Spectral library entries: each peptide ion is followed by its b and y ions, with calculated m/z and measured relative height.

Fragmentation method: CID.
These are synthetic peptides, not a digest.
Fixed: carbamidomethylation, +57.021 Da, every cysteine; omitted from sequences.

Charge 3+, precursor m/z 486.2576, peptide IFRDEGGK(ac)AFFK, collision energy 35
mz 147.113 abund 4 y1
mz 256.647 abund 1 y4(2+)
mz 261.160 abund 4 b2
mz 266.648 abund 1 b4(2+)
mz 294.181 abund 7 y2
mz 331.169 abund 3 b5(2+)
mz 341.700 abund 7 y5(2+)
mz 359.680 abund 8 b6(2+)
mz 370.211 abund 6 y6(2+)
mz 398.721 abund 7 y7(2+)
mz 417.261 abund 7 b3
mz 441.250 abund 12 y3
mz 463.243 abund 1 y8(2+)
mz 473.243 abund 9 b8(2+)
mz 508.762 abund 6 b9(2+)
mz 512.287 abund 37 y4
mz 520.756 abund 1 y9(2+)
mz 532.288 abund 7 b4
mz 582.296 abund 7 b10(2+)
mz 598.807 abund 47 y10(2+)
mz 655.830 abund 4 b11(2+)
mz 661.330 abund 6 b5
mz 672.341 abund 100 y11(2+)
mz 682.392 abund 5 y5
mz 718.352 abund 4 b6
mz 739.414 abund 6 y6
mz 775.373 abund 2 b7
mz 796.435 abund 4 y7

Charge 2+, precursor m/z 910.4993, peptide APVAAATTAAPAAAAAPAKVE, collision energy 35
mz 268.166 abund 2 b3
mz 339.203 abund 4 b4
mz 375.224 abund 3 y3
mz 410.240 abund 7 b5
mz 481.277 abund 10 b6
mz 543.314 abund 51 y5
mz 582.325 abund 5 b7
mz 614.351 abund 19 y6
mz 683.372 abund 7 b8
mz 685.388 abund 7 y7
mz 705.883 abund 1 y16(2+)
mz 754.409 abund 21 b9
mz 756.425 abund 9 y8
mz 776.920 abund 1 y18(2+)
mz 787.438 abund 3 b19(2+)
mz 825.446 abund 30 b10
mz 826.454 abund 9 y19(2+)
mz 827.462 abund 15 y9
mz 836.973 abund 52 b20(2+)
mz 874.981 abund 2 y20(2+)
mz 993.536 abund 5 b12
mz 995.552 abund 100 y11
mz 1064.573 abund 7 b13
mz 1066.589 abund 70 y12
mz 1135.611 abund 6 b14
mz 1137.626 abund 48 y13
mz 1206.648 abund 13 b15
mz 1238.674 abund 27 y14
mz 1277.685 abund 47 b16
mz 1339.722 abund 26 y15
mz 1410.759 abund 13 y16
mz 1445.775 abund 3 b18
mz 1481.796 abund 6 y17
mz 1552.833 abund 2 y18

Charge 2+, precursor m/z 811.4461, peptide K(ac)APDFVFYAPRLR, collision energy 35
mz 242.150 abund 1 b2
mz 288.203 abund 1 y2
mz 454.230 abund 5 b4
mz 461.767 abund 3 y7(2+)
mz 511.301 abund 1 y8(2+)
mz 541.357 abund 7 y4
mz 584.835 abund 100 y9(2+)
mz 601.298 abund 2 b5
mz 612.394 abund 6 y5
mz 690.875 abund 33 y11(2+)
mz 700.366 abund 2 b6
mz 726.393 abund 4 y12(2+)
mz 775.457 abund 7 y6
mz 922.526 abund 9 y7
mz 1010.498 abund 2 b8
mz 1021.594 abund 4 y8
mz 1081.535 abund 2 b9
mz 1168.663 abund 5 y9
mz 1334.689 abund 2 b11
mz 1380.742 abund 5 y11
mz 1447.773 abund 6 b12

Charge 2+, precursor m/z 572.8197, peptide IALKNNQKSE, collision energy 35
mz 185.128 abund 21 b2
mz 235.092 abund 26 y2
mz 298.213 abund 10 b3
mz 363.187 abund 21 y3
mz 424.217 abund 3 y7(2+)
mz 426.307 abund 10 b4
mz 455.777 abund 50 b8(2+)
mz 480.759 abund 100 y8(2+)
mz 491.246 abund 33 y4
mz 499.293 abund 76 b9(2+)
mz 516.278 abund 54 y9(2+)
mz 540.350 abund 13 b5
mz 605.289 abund 4 y5
mz 654.393 abund 26 b6
mz 719.332 abund 46 y6
mz 782.452 abund 33 b7
mz 847.427 abund 24 y7
mz 910.547 abund 23 b8
mz 960.511 abund 20 y8

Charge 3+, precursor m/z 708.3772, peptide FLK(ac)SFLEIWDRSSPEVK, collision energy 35
mz 246.181 abund 3 y2
mz 261.160 abund 4 b2
mz 401.725 abund 2 y7(2+)
mz 431.265 abund 19 b3
mz 472.277 abund 1 y4
mz 518.297 abund 2 b4
mz 552.278 abund 4 y9(2+)
mz 608.820 abund 4 y10(2+)
mz 646.341 abund 1 y6
mz 665.366 abund 2 b5
mz 673.341 abund 6 y11(2+)
mz 729.883 abund 10 y12(2+)
mz 802.442 abund 2 y7
mz 803.417 abund 13 y13(2+)
mz 846.933 abund 95 y14(2+)
mz 907.492 abund 1 b7
mz 931.986 abund 100 y15(2+)
mz 939.475 abund 4 b15(2+)
mz 988.528 abund 3 y16(2+)
mz 989.009 abund 3 b16(2+)

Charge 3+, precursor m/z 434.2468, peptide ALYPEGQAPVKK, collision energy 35
mz 185.128 abund 18 b2
mz 348.192 abund 11 b3
mz 364.227 abund 3 y7(2+)
mz 477.274 abund 100 y9(2+)
mz 558.806 abund 71 y10(2+)
mz 615.348 abund 5 y11(2+)

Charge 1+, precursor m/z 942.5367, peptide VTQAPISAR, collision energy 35
mz 329.182 abund 11 b3
mz 333.188 abund 9 y3
mz 400.219 abund 35 b4
mz 446.272 abund 4 y4
mz 497.272 abund 18 b5
mz 543.325 abund 100 y5
mz 610.356 abund 24 b6
mz 614.362 abund 65 y6
mz 697.388 abund 16 b7
mz 742.421 abund 27 y7
mz 768.425 abund 24 b8
mz 843.468 abund 9 y8

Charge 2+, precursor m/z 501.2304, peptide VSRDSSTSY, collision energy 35
mz 182.081 abund 55 y1
mz 187.108 abund 5 b2
mz 269.113 abund 72 y2
mz 343.209 abund 17 b3
mz 367.177 abund 2 b7(2+)
mz 370.161 abund 16 y3
mz 410.693 abund 18 b8(2+)
mz 451.696 abund 5 y8(2+)
mz 457.193 abund 6 y4
mz 458.236 abund 13 b4
mz 544.225 abund 5 y5
mz 545.268 abund 18 b5
mz 632.300 abund 31 b6
mz 659.252 abund 9 y6
mz 733.348 abund 98 b7
mz 815.353 abund 15 y7
mz 820.380 abund 100 b8
mz 902.385 abund 15 y8